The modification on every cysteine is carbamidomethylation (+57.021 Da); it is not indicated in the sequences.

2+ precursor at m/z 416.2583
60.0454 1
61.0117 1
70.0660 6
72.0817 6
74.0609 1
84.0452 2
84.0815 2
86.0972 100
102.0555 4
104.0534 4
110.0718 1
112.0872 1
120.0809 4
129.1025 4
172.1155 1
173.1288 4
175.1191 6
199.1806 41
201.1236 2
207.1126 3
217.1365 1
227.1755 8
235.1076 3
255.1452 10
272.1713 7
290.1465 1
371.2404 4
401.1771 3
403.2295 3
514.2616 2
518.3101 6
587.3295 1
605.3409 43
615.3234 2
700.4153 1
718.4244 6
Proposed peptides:
1. LLSFVPR | 99%
PTMs: none; Molecular formula: C40H66N10O9; Monoisotopic mass: 830.5014 Da; Share of listed intensity explained: 89%; Bond coverage: 6 of 6; Precursor neutral mass: 830.502 Da; Residues the ladder does not order: none
Fragment matches: 60.0454 is S immonium, 70.0660 is P immonium, 72.0817 is V immonium, 86.0972 is L/I immonium, 112.0872 is R-17 immonium, 120.0809 is F immonium, 173.1288 is int(LS-28), 175.1191 is y1, 199.1806 is a2, 201.1236 is int(LS), 207.1126 is int(SF-28), 227.1755 is b2, 235.1076 is int(SF), 255.1452 is y2-17, 272.1713 is y2, 371.2404 is y3, 518.3101 is y4, 587.3295 is y5-18, 605.3409 is y5, 700.4153 is y6-18, 718.4244 is y6

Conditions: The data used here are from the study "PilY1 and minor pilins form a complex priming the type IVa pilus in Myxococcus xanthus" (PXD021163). Source organism: Myxococcus xanthus DK 1622. Proteolysis: trypsin. Note that the instrument was Q Exactive.